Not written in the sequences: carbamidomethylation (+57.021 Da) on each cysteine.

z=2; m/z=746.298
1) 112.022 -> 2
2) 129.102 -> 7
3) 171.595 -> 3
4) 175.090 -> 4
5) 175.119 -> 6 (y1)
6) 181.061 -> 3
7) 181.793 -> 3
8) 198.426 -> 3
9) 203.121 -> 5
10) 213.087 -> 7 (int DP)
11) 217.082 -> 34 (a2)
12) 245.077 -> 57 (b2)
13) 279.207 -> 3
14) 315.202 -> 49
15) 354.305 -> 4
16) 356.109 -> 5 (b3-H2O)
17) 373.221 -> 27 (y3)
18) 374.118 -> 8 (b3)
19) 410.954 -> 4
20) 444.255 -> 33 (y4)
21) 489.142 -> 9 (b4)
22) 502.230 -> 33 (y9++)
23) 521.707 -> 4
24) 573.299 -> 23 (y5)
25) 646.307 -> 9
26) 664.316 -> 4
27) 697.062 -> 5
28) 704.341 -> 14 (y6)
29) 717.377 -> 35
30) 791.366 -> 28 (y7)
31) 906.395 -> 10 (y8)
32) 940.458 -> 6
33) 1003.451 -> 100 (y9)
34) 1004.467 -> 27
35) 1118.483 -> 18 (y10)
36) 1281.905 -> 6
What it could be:
- DEEDPDSMEAPTR	99%
Modified residues: none; Elemental formula: C58H90N16O28S; Share of listed intensity explained: 69%; Backbone bonds with an ion: 10 of 12; Taxon: Homo sapiens; Stretches of unproven order: D1-E2, P11-T12

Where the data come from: The sample comes from Homo sapiens. Fragmentation type: HCD.